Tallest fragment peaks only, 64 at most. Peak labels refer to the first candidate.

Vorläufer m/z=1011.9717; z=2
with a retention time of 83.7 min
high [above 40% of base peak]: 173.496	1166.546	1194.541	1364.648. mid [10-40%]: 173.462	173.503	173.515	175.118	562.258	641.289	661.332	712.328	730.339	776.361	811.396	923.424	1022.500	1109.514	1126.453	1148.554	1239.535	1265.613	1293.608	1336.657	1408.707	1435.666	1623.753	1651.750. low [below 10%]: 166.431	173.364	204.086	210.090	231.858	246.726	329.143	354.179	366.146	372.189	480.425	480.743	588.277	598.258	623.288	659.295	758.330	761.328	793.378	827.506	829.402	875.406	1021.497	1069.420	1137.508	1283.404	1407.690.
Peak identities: 175.118 -> y1+; 354.179 -> b5-H2O+; 372.189 -> b5+; 562.258 -> y5+; 641.289 -> b8-H2O+; 659.295 -> b8+; 661.332 -> y6+; 712.328 -> b9-H2O+; 730.339 -> b9+; 758.330 -> y7-H2O+; 776.361 -> y7+; 811.396 -> b10-H2O+; 829.402 -> b10+; 923.424 -> y8+; 1022.500 -> y9+; 1137.508 -> y10+; 1194.541 -> y11+; 1293.608 -> y12+; 1364.648 -> y13+; 1435.666 -> y14+; 1651.750 -> y16+
Potential peptides:
  GTGGVDTAAVGS[Formyl]VFDVSNADR (prob. 0.85)
Molecular formula: C83H131N25O34 | Bond coverage: 12 of 20 | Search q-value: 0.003 | Precursor neutral mass: 2021.929 Da | Order taken from the database: G1-V5, D6-T7, S17-D20

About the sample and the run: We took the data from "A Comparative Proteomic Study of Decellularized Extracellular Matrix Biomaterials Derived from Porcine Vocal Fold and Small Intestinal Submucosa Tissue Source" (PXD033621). The sample was prepared from Sus scrofa. The sample: material: vocal fold; treatment: decellularized. Cleavage enzyme: trypsin. Instrument used: Orbitrap Fusion.